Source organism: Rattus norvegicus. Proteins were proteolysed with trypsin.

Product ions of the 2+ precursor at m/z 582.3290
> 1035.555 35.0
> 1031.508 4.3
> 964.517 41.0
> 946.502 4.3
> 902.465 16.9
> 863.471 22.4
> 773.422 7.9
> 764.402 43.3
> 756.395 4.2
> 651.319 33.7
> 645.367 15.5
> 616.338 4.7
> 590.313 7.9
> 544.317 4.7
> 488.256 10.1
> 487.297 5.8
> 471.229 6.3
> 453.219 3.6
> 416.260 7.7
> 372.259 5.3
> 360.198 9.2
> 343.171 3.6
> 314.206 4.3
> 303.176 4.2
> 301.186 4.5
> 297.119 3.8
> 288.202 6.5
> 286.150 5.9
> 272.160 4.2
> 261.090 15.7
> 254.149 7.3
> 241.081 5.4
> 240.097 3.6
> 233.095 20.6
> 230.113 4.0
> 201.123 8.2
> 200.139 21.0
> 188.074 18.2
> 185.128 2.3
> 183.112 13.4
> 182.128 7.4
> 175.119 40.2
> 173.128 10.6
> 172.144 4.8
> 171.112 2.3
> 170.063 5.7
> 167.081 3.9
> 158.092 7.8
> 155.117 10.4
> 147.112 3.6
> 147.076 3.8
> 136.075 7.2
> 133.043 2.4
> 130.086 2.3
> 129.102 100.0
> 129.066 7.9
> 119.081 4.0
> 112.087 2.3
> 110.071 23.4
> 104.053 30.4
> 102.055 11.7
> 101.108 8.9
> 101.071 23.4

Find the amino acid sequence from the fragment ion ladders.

With a charge of 2+, the precursor at m/z 582.3290 amounts to 1162.643 Da as a neutral molecule.

For the y series, read from the C-terminus and start from water plus a proton (19.018):
y1 175.119: +156.101 = R
y2 303.176: +128.057 = Q
y3 360.198: +57.022 = G
y4 488.256: +128.058 = Q
y5 651.319: +163.063 = Y
y6 764.402: +113.083 = L/I
y7 863.471: +99.069 = V
y8 964.517: +101.046 = T
y9 1035.555: +71.038 = A
From the end of the y ladder to the whole peptide (MH+): 128.10 = K

b series read N-terminus first; origin at a proton (1.007):
b2 200.139: +199.132 = a gap, perhaps A + K
b3 301.186: +101.047 = T

Peptide match KATVLYQGQR; calc. mass 1162.646 Da. The masses do not tell L from I, so that choice is not read from the ladders.

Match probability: 99%
Peak identities: y(1) = 175.12 | y(2) = 303.18 | y(3) = 360.20 | y(4) = 488.26 | y(5) = 651.32 | y(6) = 764.40 | y(7) = 863.47 | y(8) = 964.52 | y(9) = 1035.56 | b(2) = 200.14 | b(3) = 301.19 | y(1)-NH3 = 158.09 | y(2)-NH3 = 286.15 | y(3)-NH3 = 343.17 | y(4)-NH3 = 471.23 | y(8)-H2O = 946.50 | b(2)-H2O = 182.13 | b(2)-NH3 = 183.11 | a(1) = 101.11 | a(2) = 172.14 | internal TV-CO = 173.13 | internal TV = 201.12 | internal ATV-H2O = 254.15 | internal ATV = 272.16 | internal TVL = 314.21 | Imm-Q = 101.07 | Imm-R-NH3 = 112.09 | Imm-Y = 136.08